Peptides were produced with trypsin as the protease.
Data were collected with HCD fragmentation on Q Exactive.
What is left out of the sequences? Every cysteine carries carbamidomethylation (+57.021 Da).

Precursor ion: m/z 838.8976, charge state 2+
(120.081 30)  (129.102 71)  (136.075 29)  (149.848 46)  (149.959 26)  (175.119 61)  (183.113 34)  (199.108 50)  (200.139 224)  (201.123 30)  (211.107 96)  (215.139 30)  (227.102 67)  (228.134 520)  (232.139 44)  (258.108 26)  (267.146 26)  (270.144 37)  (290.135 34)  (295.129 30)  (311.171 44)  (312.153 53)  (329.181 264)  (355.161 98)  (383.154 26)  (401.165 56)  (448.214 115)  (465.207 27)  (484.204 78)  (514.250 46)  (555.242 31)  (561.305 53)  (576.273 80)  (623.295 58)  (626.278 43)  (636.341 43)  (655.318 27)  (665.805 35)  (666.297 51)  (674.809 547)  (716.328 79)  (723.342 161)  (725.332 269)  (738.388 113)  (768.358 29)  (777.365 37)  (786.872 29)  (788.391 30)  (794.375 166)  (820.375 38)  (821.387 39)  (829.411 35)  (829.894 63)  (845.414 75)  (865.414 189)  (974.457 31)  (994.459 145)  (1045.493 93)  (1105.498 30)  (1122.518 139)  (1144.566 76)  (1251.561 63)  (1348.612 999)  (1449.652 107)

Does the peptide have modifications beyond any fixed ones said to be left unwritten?
No.

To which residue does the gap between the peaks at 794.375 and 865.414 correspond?
The gap equals 71.039 and corresponds to alanine (A), which has a residue mass of 71.037.

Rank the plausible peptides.
NLTPEQEAAFQSEGR, probability 99%

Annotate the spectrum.
1348.612 [y12]; 674.809 [y12 2+]; 228.134 [b2]; 725.332 [y13 2+]; 329.181 [b3]; 200.139 [a2]; 865.414 [y8]; 794.375 [y7]; 723.342 [y6]; 994.459 [y9]; 1122.518 [y10]; 448.214 [y4]; 1449.652 [y13]; 355.161 [internal PEQ]; 211.107 [b2-NH3]; 576.273 [y5]; 716.328 [y13-H2O 2+]; 484.204 [internal PEQE]; 227.102 [internal PE]; 1251.561 [y11]; 829.894 [precursor-H2O 2+]; 175.119 [y1]; 312.153 [b3-NH3]; 199.108 [internal TP]; 311.171 [b3-H2O]; 232.139 [y2]; 626.278 [y11 2+]; 665.805 [y12-H2O 2+]; 555.242 [internal PEQEA]; 120.081 [immonium F]; 1105.498 [y10-NH3]; 215.139 [internal LT]; 258.108 [internal EQ]

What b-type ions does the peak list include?
b2 and b3.